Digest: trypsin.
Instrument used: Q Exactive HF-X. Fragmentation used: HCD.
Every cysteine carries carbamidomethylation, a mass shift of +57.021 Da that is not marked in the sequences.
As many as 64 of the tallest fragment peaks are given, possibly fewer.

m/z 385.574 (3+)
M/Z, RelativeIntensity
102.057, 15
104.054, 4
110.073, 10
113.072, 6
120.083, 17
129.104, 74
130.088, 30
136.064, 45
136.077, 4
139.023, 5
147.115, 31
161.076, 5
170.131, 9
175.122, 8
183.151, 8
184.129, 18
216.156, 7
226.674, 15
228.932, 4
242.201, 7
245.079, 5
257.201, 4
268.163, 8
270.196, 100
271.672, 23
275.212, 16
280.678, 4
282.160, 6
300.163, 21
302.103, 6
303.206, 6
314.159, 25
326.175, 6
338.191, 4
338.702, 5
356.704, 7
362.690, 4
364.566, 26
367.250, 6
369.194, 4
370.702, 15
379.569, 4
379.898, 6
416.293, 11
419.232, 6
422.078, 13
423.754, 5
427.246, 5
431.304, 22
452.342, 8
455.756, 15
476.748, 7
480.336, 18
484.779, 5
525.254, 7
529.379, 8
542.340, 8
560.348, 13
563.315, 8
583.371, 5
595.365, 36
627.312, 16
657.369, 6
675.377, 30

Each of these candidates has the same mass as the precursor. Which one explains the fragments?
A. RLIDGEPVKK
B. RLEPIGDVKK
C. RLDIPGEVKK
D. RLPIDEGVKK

D. Tally of matched b and y ions: 3 for A, 3 for B, 6 for C and 13 for D.

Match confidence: 0.99
Explained peaks:
b2 270.196
y1-H2O 129.104
b5 595.365
y1 147.115
y6 675.377
y1-NH3 130.088
y5-H2O^2 271.672
y4 431.304
b4 480.336
b3^2 184.129
y2 275.212
Imm-E 102.057
y5 560.348
b3-H2O^2 175.122
a4 452.342
y5-H2O 542.340
a2 242.201
y4^2 216.156
int(PID) 326.175
y6-H2O 657.369
parent-NH3^3 379.898
b3 367.250
int(DEG) 302.103
int(DE) 245.079
y6^2 338.191
y5^2 280.678
parent-H2O^3 379.569
y2-H2O 257.201
Likely co-fragmented peptide: RVM(ox)SHLLGVK, 3+, precursor 385.90. Ions: y3 303.206, y4 416.293, y5 529.379, b5 627.312